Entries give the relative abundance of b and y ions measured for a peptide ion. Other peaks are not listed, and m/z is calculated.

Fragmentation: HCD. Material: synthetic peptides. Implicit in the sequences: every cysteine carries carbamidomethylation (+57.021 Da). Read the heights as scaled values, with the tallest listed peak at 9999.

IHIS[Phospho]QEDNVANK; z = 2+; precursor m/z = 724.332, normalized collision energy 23
* [147.1128, 1200] [y1]
* [251.1503, 9999] [b2]
* [261.1557, 3501] [y2]
* [332.1928, 4099] [y3]
* [364.2343, 4199] [b3]
* [431.2613, 1400] [y4]
* [545.3042, 2800] [y5]
* [659.2913, 1100] [b5]
* [667.7905, 8798] [y11^2]
* [788.3339, 1500] [b6]
* [789.3737, 1500] [y7]
* [903.3608, 2300] [b7]
* [917.4323, 1899] [y8]
* [1017.4037, 1700] [b8]
* [1084.4307, 4799] [y9]
* [1116.4722, 3000] [b9]
* [1187.5093, 2199] [b10]
* [1197.5148, 5200] [y10]
* [1301.5521, 1999] [b11]

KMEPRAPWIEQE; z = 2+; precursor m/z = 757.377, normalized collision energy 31
* [148.0604, 2855] [y1]
* [276.1190, 5285] [y2]
* [389.1853, 3856] [b3]
* [405.1616, 1857] [y3]
* [498.7578, 2712] [b8^2]
* [555.2999, 5285] [b9^2]
* [619.8212, 6140] [b10^2]
* [642.3392, 1571] [b5]
* [683.8505, 9999] [b11^2]
* [713.3763, 2855] [b6]
* [801.3777, 1571] [y6]
* [996.5084, 5425] [b8]
* [1109.5924, 9281] [b9]
* [1125.5687, 7998] [y9]
* [1238.6350, 9141] [b10]
* [1254.6113, 4714] [y10]
* [1385.6519, 4428] [y11]

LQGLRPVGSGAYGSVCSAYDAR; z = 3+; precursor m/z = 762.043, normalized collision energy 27
* [175.1190, 500] [y1]
* [242.1499, 1600] [b2]
* [246.1561, 2700] [y2]
* [299.1714, 200] [b3]
* [361.1830, 900] [y3]
* [421.6767, 1400] [y7^2]
* [454.7693, 300] [b9^2]
* [471.2109, 700] [y8^2]
* [483.2800, 1000] [b10^2]
* [518.7985, 2500] [b11^2]
* [524.2463, 1500] [y4]
* [543.2377, 300] [y10^2]
* [568.3566, 700] [b5]
* [595.2834, 1500] [y5]
* [600.3302, 1800] [b12^2]
* [624.7693, 1400] [y11^2]
* [628.8409, 1700] [b13^2]
* [660.2879, 200] [y12^2]
* [672.3569, 1500] [b14^2]
* [682.3155, 4099] [y6]
* [721.8912, 300] [b15^2]
* [764.4777, 600] [b7]
* [801.9065, 300] [b16^2]
* [821.4992, 300] [b8]
* [842.3461, 9999] [y7]
* [845.4225, 200] [b17^2]
* [908.5312, 400] [b9]
* [936.9365, 300] [y18^2]
* [941.4146, 2300] [y8]
* [962.4727, 200] [b19^2]
* [1021.9893, 3300] [y20^2]
* [1028.4465, 1999] [y9]
* [1036.5898, 4599] [b11]
* [1085.4680, 4299] [y10]
* [1086.0186, 500] [y21^2]
* [1199.6531, 1500] [b12]
* [1248.5314, 900] [y11]
* [1256.6746, 800] [b13]
* [1343.7067, 700] [b14]
* [1442.7750, 600] [b15]

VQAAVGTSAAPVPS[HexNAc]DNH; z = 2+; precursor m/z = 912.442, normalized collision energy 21
* [156.0768, 100] [y1]
* [270.1197, 300] [y2]
* [299.1714, 1000] [b3]
* [370.2085, 2300] [b4]
* [385.1466, 300] [y3]
* [469.2769, 3899] [b5]
* [526.2984, 1100] [b6]
* [627.3461, 1600] [b7]
* [675.2580, 100] [y4]
* [714.3781, 1600] [b8]
* [763.3601, 100] [y14^2]
* [772.3108, 8798] [y5]
* [785.4152, 3601] [b9]
* [798.8787, 600] [y15^2]
* [856.4523, 9398] [b10]
* [953.5051, 300] [b11]
* [968.4319, 9999] [y7]
* [1039.4691, 4399] [y8]
* [1052.5735, 7201] [b12]
* [1110.5062, 2199] [y9]
* [1197.5382, 1500] [y10]
* [1298.5859, 1000] [y11]
* [1355.6074, 3401] [y12]
* [1454.6758, 900] [y13]
* [1525.7129, 300] [y14]
* [1596.7500, 300] [y15]